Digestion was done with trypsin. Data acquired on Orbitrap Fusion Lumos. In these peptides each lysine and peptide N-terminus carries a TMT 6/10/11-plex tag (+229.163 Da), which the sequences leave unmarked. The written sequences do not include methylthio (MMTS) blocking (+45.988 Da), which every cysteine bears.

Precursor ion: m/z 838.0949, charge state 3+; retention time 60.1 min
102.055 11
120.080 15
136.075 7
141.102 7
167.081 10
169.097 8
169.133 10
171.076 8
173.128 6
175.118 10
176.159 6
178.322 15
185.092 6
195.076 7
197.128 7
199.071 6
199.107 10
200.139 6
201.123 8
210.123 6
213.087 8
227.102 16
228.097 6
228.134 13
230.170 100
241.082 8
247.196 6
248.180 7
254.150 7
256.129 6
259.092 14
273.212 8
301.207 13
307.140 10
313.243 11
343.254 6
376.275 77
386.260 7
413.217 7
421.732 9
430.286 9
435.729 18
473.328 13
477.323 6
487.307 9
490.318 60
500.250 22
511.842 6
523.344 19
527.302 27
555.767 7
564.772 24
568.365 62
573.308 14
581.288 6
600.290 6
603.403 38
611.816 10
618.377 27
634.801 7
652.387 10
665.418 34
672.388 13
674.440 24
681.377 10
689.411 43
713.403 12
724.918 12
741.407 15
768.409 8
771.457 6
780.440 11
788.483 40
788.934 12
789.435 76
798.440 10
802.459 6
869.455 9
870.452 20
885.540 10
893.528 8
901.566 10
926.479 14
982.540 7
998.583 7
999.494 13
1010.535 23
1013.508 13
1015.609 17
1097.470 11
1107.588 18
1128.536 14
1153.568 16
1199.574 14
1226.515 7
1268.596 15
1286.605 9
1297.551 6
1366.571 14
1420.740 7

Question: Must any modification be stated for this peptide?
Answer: Yes, modified as follows: phosphorylation on S6.

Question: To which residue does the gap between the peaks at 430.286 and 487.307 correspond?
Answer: Between the peaks lies a gap of 57.021, matching glycine (G), for which the residue mass is 57.021.

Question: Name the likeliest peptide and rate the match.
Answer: LSGGQS(ph)EEEASINLNAINK - near certain

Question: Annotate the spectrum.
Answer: [(376.275, "y1"), (490.318, "y2"), (603.403, "y3"), (674.440, "y4"), (788.483, "y5"), (901.566, "y6"), (1015.609, "y7"), (343.254, "b1"), (430.286, "b2"), (487.307, "b3"), (672.388, "b5"), (1097.470, "b8"), (1226.515, "b9"), (1297.551, "b10"), (771.457, "y5-NH3"), (998.583, "y7-NH3"), (741.407, "b6-H3PO4"), (870.452, "b7-H3PO4"), (999.494, "b8-H3PO4"), (1128.536, "b9-H3PO4"), (1199.574, "b10-H3PO4"), (1286.605, "b11-H3PO4"), (1366.571, "b11-H2O"), (413.217, "internal NLNA"), (102.055, "Imm-E"), (230.170, "whole tag")]

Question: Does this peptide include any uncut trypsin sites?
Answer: There are none.

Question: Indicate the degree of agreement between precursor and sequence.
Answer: The deviation from the calculated m/z of 838.0947 is +0.2 ppm.

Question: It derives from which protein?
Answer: Fructose-bisphosphate aldolase A (Aldoa, P05064), residues 271 to 289 (not unique: other genes encoding it, 2).

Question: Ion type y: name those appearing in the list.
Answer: y1, y2, y3, y4, y5, y6 and y7.